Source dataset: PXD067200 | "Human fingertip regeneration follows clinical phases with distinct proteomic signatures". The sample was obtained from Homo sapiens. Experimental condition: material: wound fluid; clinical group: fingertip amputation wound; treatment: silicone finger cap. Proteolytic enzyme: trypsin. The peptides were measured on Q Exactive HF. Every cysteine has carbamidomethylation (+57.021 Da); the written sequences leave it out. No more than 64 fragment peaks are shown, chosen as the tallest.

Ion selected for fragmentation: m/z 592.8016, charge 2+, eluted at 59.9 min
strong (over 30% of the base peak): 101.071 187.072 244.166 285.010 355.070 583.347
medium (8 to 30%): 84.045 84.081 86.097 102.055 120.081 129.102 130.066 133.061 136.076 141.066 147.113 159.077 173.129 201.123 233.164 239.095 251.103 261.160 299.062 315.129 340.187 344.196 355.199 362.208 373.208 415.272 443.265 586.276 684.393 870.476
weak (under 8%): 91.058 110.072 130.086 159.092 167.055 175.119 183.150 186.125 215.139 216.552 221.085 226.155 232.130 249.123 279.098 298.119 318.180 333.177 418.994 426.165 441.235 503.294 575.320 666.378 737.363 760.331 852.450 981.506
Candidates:
- GEQWTPIEPK | confident
Chemical formula: C54H81N13O17 | Calculated monoisotopic mass: 1183.5873 Da | Mass error: +1.1 ppm | Share of listed intensity explained: 43% | Bond coverage: 7 of 9 | Precursor neutral mass: 1183.589 Da
Fragment annotation:
84.045	imm E-H2O
84.081	imm K-NH3
86.097	imm L/I
101.071	imm Q
102.055	imm E
129.102	y1-H2O
130.086	y1-NH3
147.113	y1
159.077	a2
159.092	imm W
187.072	b2
226.155	y2-H2O
244.166	y2
315.129	b3
340.187	internal PIE
355.199	y3-H2O
373.208	y3
441.235	internal TPIE
583.347	y5
666.378	y6-H2O
684.393	y6
870.476	y7
981.506	y8-NH3